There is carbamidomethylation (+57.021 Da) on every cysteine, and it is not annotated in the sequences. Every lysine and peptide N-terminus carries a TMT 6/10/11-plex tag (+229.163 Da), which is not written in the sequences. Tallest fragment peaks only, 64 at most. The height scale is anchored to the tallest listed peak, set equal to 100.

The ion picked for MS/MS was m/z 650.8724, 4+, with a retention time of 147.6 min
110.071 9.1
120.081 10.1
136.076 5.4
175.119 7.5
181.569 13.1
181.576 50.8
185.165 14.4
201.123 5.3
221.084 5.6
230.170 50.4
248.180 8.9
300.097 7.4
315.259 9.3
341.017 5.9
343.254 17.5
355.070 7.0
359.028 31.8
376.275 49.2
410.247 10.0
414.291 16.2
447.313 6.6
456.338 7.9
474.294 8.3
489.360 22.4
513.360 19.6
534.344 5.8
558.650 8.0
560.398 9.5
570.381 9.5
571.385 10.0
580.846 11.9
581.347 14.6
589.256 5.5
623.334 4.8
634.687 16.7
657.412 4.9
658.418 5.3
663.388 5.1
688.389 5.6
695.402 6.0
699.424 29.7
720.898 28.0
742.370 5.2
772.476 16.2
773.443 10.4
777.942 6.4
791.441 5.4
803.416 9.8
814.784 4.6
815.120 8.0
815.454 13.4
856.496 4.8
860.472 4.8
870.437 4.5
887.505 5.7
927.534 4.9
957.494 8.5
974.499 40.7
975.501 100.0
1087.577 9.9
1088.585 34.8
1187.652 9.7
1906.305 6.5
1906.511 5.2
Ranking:
1) ILQDIDRELDLVERESAK, 0.99
Chemical formula: C107[13C]8H196N28[15N]2O37
Theoretical neutral mass: 2599.4587 Da
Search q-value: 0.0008
Protein: Protein piccolo (Pclo, Q9QYX7)
Organism: Mus musculus
Neutral mass: 2599.460 Da
Order not shown by the fragments: Q3-D4, I5-D6, R7-D10, L11-E13
Explained peaks: 230.170 = tag ion, 376.275 = y1, 699.424 = b4, 720.898 = b10²⁺, 343.254 = b1, 634.687 = y14³⁺, 581.347 = y8²⁺+i, 580.846 = y8²⁺, 410.247 = y5²⁺, 315.259 = a1, 558.650 = y12³⁺, 456.338 = b2, 447.313 = y2, 534.344 = y3, 663.388 = y4, 927.534 = b6

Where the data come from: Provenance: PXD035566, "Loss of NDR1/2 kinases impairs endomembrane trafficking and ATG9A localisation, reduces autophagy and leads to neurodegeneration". Taxonomy: Mus musculus. Recorded for this sample: strain: C57BL/6J background; material: hippocampus; time: postnatal day 20; extract: total proteome (phospho-enrichment flow-through), high-pH reversed-phase fraction; tmt mix: 5 control and 5 Ndr1/2 double knockout hippocampi; fraction: high-pH fraction 4. The peptides come from proteins digested with trypsin. Acquisition: HCD on Orbitrap Eclipse.